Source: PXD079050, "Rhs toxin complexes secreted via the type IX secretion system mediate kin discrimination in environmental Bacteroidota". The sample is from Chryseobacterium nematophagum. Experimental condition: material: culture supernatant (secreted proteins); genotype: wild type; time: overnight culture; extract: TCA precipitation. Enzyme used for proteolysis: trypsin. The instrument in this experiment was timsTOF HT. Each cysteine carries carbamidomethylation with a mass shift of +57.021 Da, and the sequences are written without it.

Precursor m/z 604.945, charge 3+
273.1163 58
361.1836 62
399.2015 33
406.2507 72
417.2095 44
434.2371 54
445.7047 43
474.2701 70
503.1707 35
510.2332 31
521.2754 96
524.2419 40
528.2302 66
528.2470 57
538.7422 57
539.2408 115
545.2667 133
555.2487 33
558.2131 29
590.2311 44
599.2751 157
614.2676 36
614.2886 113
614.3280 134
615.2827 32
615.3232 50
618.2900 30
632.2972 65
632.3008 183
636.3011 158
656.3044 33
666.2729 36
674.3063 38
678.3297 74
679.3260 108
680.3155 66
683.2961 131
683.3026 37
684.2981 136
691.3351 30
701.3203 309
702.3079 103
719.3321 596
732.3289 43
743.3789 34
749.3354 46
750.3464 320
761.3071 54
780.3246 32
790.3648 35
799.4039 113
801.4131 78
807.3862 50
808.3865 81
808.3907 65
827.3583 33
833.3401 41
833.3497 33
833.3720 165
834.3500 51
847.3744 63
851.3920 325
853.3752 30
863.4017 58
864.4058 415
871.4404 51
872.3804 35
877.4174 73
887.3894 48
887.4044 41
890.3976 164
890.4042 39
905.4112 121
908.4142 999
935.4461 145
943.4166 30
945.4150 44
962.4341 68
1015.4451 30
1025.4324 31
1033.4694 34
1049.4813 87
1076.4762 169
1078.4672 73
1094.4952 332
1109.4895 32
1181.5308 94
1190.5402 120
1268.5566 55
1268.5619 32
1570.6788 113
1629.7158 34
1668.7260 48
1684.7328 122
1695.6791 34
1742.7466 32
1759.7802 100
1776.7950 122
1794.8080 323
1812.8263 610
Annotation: 406.2507 y3 +MKK, 521.2754 y4 +D, 636.3011 y5 +D, 750.3464 y6 +N, 851.3920 y7 +T, 908.4142 y8 +G, 1094.4952 y9 +W, 1181.5308 y10 +S, 1268.5566 y11 +S, 1570.6788 y14 +SSQ, 1684.7328 y15 +N, 417.2095 b4, 545.2667 b5 +Q, 632.3008 b6 +S, 719.3321 b7 +S, 905.4112 b8 +W, 962.4341 b9 +G, 618.2900 y5-H2O, 732.3289 y6-H2O, 890.4042 y8-H2O, 445.7047 y8-H2O 2+, 1076.4762 y9-H2O, 538.7422 y9-H2O 2+, 539.2408 y9-NH3 2+, 399.2015 b4-H2O, 528.2470 b5-NH3, 614.2886 b6-H2O, 701.3203 b7-H2O, 702.3079 b7-NH3, 887.4044 b8-H2O, 945.4150 b9-NH3, 691.3351 a7, 877.4174 a8, 599.2751 p-NH3 3+, 1812.8263 p
Call: KNSSQSSWGTNDDMKK - confident
Elemental formula: C73H117N23O29S
Bond coverage: 12 of 15
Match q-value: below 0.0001
Precursor neutral mass: 1811.813 Da